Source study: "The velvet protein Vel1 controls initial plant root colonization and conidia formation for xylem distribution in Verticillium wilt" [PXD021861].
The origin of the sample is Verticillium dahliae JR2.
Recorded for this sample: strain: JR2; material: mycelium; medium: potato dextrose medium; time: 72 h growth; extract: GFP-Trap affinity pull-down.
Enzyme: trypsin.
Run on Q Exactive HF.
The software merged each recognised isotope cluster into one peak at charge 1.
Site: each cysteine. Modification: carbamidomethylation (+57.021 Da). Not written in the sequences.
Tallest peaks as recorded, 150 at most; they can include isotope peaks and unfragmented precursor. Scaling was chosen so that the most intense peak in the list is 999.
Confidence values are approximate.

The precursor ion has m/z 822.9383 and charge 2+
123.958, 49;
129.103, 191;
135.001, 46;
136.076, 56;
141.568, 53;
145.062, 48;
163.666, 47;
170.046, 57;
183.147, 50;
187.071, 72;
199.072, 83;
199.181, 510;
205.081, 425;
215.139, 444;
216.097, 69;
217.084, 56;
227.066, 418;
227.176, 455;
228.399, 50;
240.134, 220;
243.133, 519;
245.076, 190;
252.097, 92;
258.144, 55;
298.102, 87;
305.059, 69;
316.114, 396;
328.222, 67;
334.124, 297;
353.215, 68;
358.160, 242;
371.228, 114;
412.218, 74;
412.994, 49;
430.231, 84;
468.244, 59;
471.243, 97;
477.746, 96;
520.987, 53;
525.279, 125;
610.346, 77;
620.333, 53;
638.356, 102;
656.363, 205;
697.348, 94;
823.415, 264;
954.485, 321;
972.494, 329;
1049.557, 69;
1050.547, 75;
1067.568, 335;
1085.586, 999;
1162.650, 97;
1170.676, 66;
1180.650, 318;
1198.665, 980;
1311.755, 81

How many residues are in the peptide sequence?
15 residues.

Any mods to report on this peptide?
None.

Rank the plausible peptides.
EKLDGINTTILIEDA (prob. 0.99)

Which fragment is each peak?
205.081 y2
334.124 y3
258.144 b2
371.228 b3
656.363 b6
972.494 b9
1085.586 b10
1198.665 b11
1311.755 b12
187.071 y2-H2O
316.114 y3-H2O
240.134 b2-H2O
353.215 b3-H2O
468.244 b4-H2O
638.356 b6-H2O
954.485 b9-H2O
477.746 b9-H2O++
1067.568 b10-H2O
1180.650 b11-H2O
1170.676 a11
199.181 IL-CO internal
215.139 TI internal
216.097 NT internal
217.084 ED-CO internal
227.066 ED-H2O internal
227.176 IL internal
243.133 IE internal
245.076 ED internal
328.222 TIL internal
358.160 IED internal
430.231 INTT internal
471.243 LIED internal

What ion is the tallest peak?
The peak at m/z 1085.586 belongs to b10, i.e. the first 10 residues (EKLDGINTTI), charge 1+.